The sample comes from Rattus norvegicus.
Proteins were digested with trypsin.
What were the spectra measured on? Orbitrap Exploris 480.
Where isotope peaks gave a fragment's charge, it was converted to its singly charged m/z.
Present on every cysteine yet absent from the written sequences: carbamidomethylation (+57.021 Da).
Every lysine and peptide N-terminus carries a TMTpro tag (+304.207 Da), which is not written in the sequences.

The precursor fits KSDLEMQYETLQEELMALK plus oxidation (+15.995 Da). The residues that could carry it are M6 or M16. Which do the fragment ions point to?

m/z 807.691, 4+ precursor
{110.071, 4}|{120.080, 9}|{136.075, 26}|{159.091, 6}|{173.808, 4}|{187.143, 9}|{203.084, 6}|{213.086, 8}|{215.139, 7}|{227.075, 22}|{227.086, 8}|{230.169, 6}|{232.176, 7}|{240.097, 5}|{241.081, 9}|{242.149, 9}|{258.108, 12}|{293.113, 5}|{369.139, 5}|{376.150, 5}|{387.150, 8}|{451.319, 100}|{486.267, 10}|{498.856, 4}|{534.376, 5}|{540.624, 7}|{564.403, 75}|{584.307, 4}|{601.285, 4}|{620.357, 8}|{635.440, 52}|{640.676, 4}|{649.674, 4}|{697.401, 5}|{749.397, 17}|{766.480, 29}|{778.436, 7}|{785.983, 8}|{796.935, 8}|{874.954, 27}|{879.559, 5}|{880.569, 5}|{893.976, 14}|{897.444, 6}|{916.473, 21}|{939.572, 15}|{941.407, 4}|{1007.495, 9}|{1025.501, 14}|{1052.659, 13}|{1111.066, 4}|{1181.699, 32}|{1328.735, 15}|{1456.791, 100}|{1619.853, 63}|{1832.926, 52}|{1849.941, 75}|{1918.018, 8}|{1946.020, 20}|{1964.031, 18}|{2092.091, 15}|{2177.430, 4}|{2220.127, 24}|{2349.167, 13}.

Take b7+ at 1456.791, b8+ at 1619.853 and b10+ at 1849.941: this evidence fits M6 and not M16. The modified site is M6, giving KSDLEM(+15.99)QYETLQEELMALK.

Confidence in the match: high, 99%
Peak assignments:
- 451.319: y1+ +K
- 564.403: y2+ +L
- 635.440: y3+ +A
- 766.480: y4+ +M
- 879.559: y5+ +L
- 939.572: b3+ +KSD
- 1052.659: b4+ +L
- 1181.699: b5+ +E
- 1328.735: b6+ +M(+15.99)
- 1456.791: b7+ +Q
- 1619.853: b8+ +Y
- 874.954: b9++ +E
- 1849.941: b10+ +T
- 2220.127: b13+ +LQE
- 2349.167: b14+ +E
- 1832.926: b10-NH3+
- 916.473: b10-H2O++
- 187.143: int(TL-CO)
- 203.084: int(MA)
- 215.139: int(TL)
- 240.097: int(QE-H2O)
- 242.149: int(LQ)
- 258.108: int(QE)
- 293.113: int(YE)
- 369.139: int(QEE-H2O)
- 387.150: int(QEE)
- 136.075: immonium Y